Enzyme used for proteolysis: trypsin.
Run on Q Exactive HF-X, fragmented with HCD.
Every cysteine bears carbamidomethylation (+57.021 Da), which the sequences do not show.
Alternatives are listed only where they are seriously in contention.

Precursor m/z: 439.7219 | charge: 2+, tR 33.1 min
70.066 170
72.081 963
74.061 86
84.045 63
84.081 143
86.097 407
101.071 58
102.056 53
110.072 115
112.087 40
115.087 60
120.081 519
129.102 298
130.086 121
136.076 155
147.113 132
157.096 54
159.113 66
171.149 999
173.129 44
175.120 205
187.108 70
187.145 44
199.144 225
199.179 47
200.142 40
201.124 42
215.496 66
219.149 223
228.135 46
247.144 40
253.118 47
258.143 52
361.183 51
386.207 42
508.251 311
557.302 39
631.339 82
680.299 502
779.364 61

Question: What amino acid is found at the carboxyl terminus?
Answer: Arginine, i.e. R.

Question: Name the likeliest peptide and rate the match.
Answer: VVGDFGER
Confidence: confident, 99%

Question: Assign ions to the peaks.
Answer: 72.08 -> imm(V) | 84.05 -> imm(E-H2O) | 102.06 -> imm(E) | 112.09 -> imm(R-NH3) | 120.08 -> imm(F) | 129.10 -> VG-CO internal | 157.10 -> VG internal | 171.15 -> a2 | 175.12 -> y1 | 199.14 -> b2 | 361.18 -> y3 | 508.25 -> y4 | 680.30 -> y6 | 779.36 -> y7

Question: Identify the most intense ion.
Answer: The ion at m/z 171.149 is a2, corresponding to the first 2 residues (VV), charge 1+, minus CO.

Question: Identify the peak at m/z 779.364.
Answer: The annotation at m/z 779.364 is y7, which stands for the last 7 residues (VGDFGER), charge 1+.